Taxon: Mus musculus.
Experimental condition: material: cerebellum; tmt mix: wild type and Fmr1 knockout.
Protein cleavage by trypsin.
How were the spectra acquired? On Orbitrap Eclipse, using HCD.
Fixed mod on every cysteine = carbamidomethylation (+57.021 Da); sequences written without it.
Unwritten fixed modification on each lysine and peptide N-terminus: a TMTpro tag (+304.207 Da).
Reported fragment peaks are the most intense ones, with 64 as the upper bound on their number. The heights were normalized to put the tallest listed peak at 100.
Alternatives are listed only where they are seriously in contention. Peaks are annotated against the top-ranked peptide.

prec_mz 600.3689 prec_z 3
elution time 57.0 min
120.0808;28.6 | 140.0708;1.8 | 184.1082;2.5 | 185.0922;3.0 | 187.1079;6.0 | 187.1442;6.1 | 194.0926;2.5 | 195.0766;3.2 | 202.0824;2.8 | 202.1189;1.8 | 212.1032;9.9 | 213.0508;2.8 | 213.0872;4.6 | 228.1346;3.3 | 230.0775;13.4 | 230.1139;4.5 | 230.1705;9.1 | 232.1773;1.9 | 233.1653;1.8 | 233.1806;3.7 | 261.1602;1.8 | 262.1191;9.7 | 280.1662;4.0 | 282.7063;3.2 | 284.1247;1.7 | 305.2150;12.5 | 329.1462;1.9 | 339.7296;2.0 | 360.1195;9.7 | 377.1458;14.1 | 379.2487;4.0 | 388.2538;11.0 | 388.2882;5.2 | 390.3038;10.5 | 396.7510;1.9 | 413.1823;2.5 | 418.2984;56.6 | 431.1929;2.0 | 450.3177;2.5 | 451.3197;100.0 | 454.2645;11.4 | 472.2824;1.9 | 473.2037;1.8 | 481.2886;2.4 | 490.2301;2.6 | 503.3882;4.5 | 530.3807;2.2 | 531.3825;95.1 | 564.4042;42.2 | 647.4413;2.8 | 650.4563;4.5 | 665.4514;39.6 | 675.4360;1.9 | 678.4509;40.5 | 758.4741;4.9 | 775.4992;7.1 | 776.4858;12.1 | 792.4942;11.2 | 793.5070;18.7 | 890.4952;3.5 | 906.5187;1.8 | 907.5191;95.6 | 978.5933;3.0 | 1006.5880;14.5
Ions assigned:
y1 451.32
y2 564.40
y2++ 282.71
y3 665.45
y4 793.51
b1 418.30
b2 531.38
b3 678.45
b4 792.49
b5 907.52
b6 1006.59
y3-H2O 647.44
y4-H2O 775.50
y4-NH3 776.49
y4-H2O++ 388.25
b5-NH3 890.50
a1 390.30
a2 503.39
a3 650.46
a6 978.59
int ND-CO 202.08
int QT-CO 202.12
int QT-H2O 212.10
int VQ 228.13
int ND 230.08
int QT 230.11
int LF-CO 233.17
int LF 261.16
int FN 262.12
int NDV 329.15
int FND 377.15
int LFND 490.23
imm(F) 120.08
intact tag 305.22
Peptide: LLFNDVQTLK (confidence 99%)
Modifications: only the fixed ones
Formula: C71[13C]14H141N15[15N]4O22
Matched intensity: 86%
Precursor neutral mass: 1798.085 Da